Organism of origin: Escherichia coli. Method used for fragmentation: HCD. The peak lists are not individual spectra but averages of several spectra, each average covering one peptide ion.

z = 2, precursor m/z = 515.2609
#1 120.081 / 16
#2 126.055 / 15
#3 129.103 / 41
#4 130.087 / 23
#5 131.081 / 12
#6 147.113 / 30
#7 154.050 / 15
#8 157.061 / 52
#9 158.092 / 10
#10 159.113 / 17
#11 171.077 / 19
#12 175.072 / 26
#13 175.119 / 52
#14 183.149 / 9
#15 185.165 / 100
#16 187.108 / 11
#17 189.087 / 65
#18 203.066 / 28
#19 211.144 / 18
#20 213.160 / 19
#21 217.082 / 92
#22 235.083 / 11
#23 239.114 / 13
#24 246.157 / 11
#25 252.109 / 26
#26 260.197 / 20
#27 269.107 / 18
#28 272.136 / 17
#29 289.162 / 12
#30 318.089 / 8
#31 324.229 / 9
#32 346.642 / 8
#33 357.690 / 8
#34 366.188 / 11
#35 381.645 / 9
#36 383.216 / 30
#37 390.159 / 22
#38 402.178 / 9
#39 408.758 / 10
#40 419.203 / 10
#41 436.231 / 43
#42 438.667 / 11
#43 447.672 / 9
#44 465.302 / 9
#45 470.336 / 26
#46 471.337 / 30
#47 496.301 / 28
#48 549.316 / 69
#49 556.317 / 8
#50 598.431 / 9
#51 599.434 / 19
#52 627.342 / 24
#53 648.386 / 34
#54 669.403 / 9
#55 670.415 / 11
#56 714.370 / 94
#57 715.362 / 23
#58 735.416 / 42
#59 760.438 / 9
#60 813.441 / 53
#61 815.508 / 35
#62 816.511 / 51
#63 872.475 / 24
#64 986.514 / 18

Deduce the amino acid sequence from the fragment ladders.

The precursor, m/z 515.2609 with charge state 2+, has neutral mass 1028.507 Da.

y series (read from the C-terminus; start 19.018, water plus a proton):
y1 175.119: +156.101 = R
y2 246.157: +71.038 = A
y3 383.216: +137.059 = H
y4 496.301: +113.085 = L/I
y5 627.342: +131.041 = M
y6 714.370: +87.028 = S
y7 813.441: +99.071 = V
Difference between MH+ and the last y ion: 216.07 = maybe C + L/I, or D + T, or E + S; order not shown

Putting the steps together: <gap 216.07>VSMLHAR. This is not a full sequence. Mass does not tell L from I, so L stands for either.

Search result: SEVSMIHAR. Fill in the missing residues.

216.07: SE, 216.075 by calculation
Its calculated mass is 1028.507 Da, and the precursor gives 1028.507.

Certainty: 0.99
Fragment annotation:
| m/z | ion |
|---|---|
| 175.119 | y1 |
| 246.157 | y2 |
| 383.216 | y3 |
| 496.301 | y4 |
| 627.342 | y5 |
| 714.370 | y6 |
| 357.690 | y6^2+ |
| 813.441 | y7 |
| 217.082 | b2 |
| 158.092 | y1-17 |
| 366.188 | y3-17 |
| 419.203 | b8-18^2+ |
| 189.087 | a2 |
| 715.362 | y6 M+1 |